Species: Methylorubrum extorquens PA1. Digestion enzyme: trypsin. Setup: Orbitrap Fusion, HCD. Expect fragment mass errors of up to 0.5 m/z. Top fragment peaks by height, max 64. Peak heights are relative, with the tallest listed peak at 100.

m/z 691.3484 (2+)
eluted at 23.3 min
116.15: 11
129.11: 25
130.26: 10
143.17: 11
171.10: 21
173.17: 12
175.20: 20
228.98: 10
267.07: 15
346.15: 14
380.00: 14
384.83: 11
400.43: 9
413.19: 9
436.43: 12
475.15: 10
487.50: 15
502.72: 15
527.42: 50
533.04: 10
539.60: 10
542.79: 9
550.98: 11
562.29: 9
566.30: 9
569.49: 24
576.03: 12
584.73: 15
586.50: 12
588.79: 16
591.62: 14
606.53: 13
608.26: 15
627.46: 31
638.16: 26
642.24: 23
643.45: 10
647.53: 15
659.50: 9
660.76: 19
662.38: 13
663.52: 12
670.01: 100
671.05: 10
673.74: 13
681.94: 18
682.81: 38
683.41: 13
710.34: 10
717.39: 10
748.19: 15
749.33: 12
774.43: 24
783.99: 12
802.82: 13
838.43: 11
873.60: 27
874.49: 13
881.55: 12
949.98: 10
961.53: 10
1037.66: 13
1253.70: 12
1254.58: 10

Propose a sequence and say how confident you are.
KGC(cam)YVGQEVVSR 0.99

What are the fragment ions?
175.20 y1
717.39 y6
774.43 y7
873.60 y8
1253.70 y11
627.46 y11++
346.15 b3
608.26 b5
874.49 y8 M+1
1254.58 y11 M+1